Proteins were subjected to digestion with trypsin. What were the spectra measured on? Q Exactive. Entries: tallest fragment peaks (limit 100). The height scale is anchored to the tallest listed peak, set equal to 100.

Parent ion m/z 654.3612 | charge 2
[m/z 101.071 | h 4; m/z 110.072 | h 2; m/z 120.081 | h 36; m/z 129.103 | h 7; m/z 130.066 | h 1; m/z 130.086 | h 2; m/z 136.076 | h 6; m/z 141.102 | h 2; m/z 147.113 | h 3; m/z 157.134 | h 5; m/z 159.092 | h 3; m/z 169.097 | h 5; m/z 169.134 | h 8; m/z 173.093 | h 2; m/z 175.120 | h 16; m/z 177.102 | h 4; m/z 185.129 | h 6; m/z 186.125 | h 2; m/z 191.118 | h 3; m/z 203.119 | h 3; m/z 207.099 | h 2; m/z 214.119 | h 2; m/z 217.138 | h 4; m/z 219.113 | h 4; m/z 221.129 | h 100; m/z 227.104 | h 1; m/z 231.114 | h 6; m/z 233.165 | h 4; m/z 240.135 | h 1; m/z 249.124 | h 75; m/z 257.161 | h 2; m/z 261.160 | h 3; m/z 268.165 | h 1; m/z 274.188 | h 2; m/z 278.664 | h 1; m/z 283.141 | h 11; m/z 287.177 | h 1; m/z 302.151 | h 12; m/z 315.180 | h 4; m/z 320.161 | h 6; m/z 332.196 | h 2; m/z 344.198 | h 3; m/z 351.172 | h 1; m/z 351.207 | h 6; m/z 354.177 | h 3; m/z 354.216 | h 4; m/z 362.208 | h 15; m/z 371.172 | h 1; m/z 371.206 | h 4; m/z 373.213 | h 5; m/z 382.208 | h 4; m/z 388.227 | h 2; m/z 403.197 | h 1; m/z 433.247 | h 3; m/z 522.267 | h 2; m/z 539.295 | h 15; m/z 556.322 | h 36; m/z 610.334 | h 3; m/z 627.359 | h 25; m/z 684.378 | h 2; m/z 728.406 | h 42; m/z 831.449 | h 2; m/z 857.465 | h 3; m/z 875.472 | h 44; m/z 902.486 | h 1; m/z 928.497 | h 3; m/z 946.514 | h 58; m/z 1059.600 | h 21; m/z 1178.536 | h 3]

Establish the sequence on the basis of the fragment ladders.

The precursor appears at m/z 654.3612 with charge 2+; its neutral mass is 1306.708 Da.

The y series is read from the C-terminus and starts from water plus a proton (19.018):
y1 175.120: +156.102 = R
y2 274.188: +99.068 = V
y3 388.227: +114.039 = N
y5 556.322: +168.095 = a gap that fits A + P (order open)
y6 627.359: +71.037 = A
y7 728.406: +101.047 = T
y8 875.472: +147.066 = F
y9 946.514: +71.042 = A
y10 1059.600: +113.086 = L/I
Last y ion to MH+: 248.12 = a gap that fits F + T (order open)

Stepping through the b ions from the N-terminus, beginning from a proton (1.007):
b2 249.124: +248.117 = a gap that fits F + T (order open)
b3 362.208: +113.084 = L/I
b4 433.247: +71.039 = A

These steps get as far as {248.117}LAFTA{168.095}NVR, leaving the gaps open. L stands for leucine or isoleucine, which have the same mass.

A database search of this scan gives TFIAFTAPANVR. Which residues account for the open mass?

TF accounts for the 248.117 gap (calc. 248.116).
PA accounts for the 168.095 gap (calc. 168.090).
The whole peptide comes to 1306.703 Da, against 1306.708 measured.

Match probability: 99%
Peak assignments: y1 (175.120), y2 (274.188), y3 (388.227), y5 (556.322), y6 (627.359), y7 (728.406), y8 (875.472), y9 (946.514), y10 (1059.600), b2 (249.124), b3 (362.208), b4 (433.247), y2-NH3 (257.161), y3-NH3 (371.206), y5-NH3 (539.295), y6-NH3 (610.334), y8-H2O (857.465), y9-H2O (928.497), b2-H2O (231.114), b3-H2O (344.198), b8-H2O (831.449), b9-H2O (902.486), a2 (221.129), internal AP-CO (141.102), internal IA-CO (157.134), internal AP (169.097), internal TA (173.093), internal IA (185.129), internal NV-CO (186.125), internal AF-CO (191.118), internal NV (214.119), internal AF (219.113), internal FI-CO (233.165), internal APA (240.135), internal FI (261.160), internal PAN (283.141), internal AFT-H2O (302.151), internal AFT (320.161), internal FIA (332.196), internal APAN (354.177), internal PANV (382.208), imm. F (120.081)